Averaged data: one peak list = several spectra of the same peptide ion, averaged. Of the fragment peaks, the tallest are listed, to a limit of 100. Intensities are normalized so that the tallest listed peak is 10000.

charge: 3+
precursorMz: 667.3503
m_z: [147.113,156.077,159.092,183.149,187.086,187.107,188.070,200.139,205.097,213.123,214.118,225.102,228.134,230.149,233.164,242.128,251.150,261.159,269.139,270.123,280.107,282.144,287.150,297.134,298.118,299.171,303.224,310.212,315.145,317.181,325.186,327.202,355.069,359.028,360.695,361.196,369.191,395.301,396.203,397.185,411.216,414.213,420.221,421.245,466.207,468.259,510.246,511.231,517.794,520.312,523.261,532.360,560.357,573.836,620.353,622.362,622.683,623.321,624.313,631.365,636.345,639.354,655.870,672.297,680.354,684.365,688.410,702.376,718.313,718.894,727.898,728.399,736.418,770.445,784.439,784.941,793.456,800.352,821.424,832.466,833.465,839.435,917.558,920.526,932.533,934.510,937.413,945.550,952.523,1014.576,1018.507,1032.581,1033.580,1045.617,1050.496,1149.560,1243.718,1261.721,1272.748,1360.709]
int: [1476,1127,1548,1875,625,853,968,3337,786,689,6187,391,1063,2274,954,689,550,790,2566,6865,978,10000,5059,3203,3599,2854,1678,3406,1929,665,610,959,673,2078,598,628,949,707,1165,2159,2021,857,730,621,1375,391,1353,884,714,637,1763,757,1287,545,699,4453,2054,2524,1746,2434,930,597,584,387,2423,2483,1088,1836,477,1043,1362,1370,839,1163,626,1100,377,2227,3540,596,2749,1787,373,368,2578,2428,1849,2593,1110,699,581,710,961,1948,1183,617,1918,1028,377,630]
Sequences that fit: {"QWVNLPLVLHGAS(ph)GLSTK": "near certain"}
Monoisotopic mass: 1999.0292 Da
Bonds covered: 9 of 17
Protein match: D-tagatose-1,6-bisphosphate aldolase subunit GatY (gatY, P0C8J6)
Location: 199-216
Taxon: Escherichia coli
Stretches of unproven order: Q1-W2, N4-L5, P6-L7, G11-A12, S13-T17
Fragment matches:
ion	m/z
y1	147.113
y2-H2O	230.149
a2	287.150
b2-H2O	297.134
b2-NH3	298.118
internal-PLV	310.212
b2	315.145
y3-H2O	317.181
internal-NLP	325.186
internal-VNL	327.202
b3-H2O	396.203
b3-NH3	397.185
b3	414.213
y9-H3PO4²⁺	420.221
b4-H2O	510.246
b4-NH3	511.231
internal-PLVLH	560.357
b11-H2O²⁺	620.353
b5-NH3	624.313
y13-H3PO4²⁺	631.365
b12-H2O²⁺	655.870
y6	672.297
y13²⁺	680.354
y8-H3PO4	702.376
b14-H3PO4²⁺	727.898
b14-H3PO4²⁺+i	728.399
b15-H3PO4²⁺	784.439
b15-H3PO4²⁺+i	784.941
y8	800.352
b7-H2O	833.465
y9-H3PO4	839.435
b8-H2O	932.533
y9	937.413
y10-H3PO4	952.523
b9-H2O	1045.617
y10	1050.496
y11	1149.560
y13-H3PO4	1261.721

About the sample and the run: Species: Escherichia coli. Peptide fragmentation: HCD.